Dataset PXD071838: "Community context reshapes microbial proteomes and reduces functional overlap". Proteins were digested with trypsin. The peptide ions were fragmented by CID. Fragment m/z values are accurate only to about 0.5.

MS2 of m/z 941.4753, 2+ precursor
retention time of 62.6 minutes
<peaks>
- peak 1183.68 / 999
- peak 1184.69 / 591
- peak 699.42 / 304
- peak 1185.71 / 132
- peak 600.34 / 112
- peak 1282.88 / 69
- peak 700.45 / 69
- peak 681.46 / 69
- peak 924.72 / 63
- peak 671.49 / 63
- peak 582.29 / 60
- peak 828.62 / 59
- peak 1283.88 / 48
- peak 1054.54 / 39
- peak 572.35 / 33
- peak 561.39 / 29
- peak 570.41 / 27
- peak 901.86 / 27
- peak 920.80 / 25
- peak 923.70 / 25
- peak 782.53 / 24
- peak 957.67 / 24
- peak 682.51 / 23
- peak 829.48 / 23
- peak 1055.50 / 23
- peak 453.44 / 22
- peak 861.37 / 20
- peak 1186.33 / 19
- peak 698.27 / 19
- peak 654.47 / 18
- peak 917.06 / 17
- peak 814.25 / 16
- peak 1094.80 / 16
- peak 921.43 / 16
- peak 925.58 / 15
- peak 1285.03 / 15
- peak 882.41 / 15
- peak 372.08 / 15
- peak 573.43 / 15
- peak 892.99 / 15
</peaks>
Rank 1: EVEELVPEEPAVLGESR
Chance of being right: 0.90
Modified residues: none
Formula: C81H132N20O31
Monoisotopic mass: 1880.9367 Da
Explained intensity: 82%
Backbone bonds with an ion: 5 of 16
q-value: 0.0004
Observed mass: 1880.936 Da
Marked peaks: 1183.68 y11, 1184.69 y11 isotope, 699.42 b6, 600.34 b5, 1282.88 y12, 700.45 b6 isotope, 681.46 b6-H2O, 671.49 a6, 582.29 b5-H2O, 828.62 y8, 1283.88 y12 isotope, 1054.54 b9, 572.35 a5, 561.39 y5, 957.67 y9, 682.51 b6-H2O isotope, 829.48 y8 isotope, 1055.50 b9 isotope